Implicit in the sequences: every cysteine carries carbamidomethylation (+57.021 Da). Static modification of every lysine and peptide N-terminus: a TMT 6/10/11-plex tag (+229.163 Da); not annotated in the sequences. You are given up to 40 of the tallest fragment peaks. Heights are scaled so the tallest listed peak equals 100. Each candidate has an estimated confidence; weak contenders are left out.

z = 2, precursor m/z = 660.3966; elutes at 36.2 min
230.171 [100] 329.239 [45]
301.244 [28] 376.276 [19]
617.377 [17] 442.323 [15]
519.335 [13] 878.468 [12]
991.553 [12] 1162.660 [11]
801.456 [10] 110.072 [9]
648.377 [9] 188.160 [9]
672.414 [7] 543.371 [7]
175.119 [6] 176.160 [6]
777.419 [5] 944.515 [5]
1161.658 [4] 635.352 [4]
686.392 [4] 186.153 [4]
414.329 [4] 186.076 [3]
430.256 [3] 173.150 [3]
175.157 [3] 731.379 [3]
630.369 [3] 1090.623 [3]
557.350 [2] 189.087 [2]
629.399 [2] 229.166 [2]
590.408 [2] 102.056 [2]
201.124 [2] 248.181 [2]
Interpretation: VITEEE(me)K
How sure: 0.45
Also possible: VLTEEE(me)K (0.45)
The I/L forms fit the peaks equally well.
Observed mass: 1318.779 Da
Identified fragments (top candidate):
* 102.056 = imm E
* 230.171 = whole tag
* 301.244 = a1
* 329.239 = b1
* 376.276 = y1
* 414.329 = a2
* 442.323 = b2
* 519.335 = y2
* 543.371 = b3
* 630.369 = y3-H2O
* 648.377 = y3
* 672.414 = b4
* 777.419 = y4
* 801.456 = b5
* 878.468 = y5
* 944.515 = b6
* 991.553 = y6

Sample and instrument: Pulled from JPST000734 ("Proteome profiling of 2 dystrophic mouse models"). Material from Mus musculus was analysed. Conditions of this sample: strain: C57BL/6 background; material: tibialis anterior muscle; health: mixed: healthy and Duchenne muscular dystrophy models; time: 16 weeks of age; multiplexed genotypes: wild type, mdx, mdx52 (3 mice each); fraction: IEF fraction 53. Proteolysis: trypsin. Fragmentation by HCD; spectra measured on Q Exactive.